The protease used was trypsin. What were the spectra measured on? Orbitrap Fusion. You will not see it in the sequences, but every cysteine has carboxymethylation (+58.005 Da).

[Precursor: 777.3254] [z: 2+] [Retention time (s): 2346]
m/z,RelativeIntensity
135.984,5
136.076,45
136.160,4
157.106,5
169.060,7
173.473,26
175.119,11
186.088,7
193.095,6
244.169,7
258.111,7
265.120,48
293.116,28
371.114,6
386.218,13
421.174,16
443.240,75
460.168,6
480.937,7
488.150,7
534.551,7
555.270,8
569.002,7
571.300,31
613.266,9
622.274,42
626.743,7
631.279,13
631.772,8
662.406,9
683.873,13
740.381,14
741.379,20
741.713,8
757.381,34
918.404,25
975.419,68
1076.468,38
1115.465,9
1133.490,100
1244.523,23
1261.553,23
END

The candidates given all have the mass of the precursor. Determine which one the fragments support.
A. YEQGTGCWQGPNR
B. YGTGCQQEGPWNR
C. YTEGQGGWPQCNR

Option: A; peptide: YEQGTGCWQGPNR. The b and y ions that match come to 13 for A, 1 for B and 4 for C.

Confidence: 99%
What each peak is: 136.076: immonium Y, 175.119: y1, 186.088: int(QG), 258.111: int(EQ), 265.120: a2, 293.116: b2, 386.218: y3, 421.174: b3, 443.240: y4, 571.300: y5, 622.274: y11-H2O++, 631.279: y11++, 757.381: y6, 918.404: y7, 975.419: y8, 1076.468: y9, 1133.490: y10, 1244.523: y11-NH3, 1261.553: y11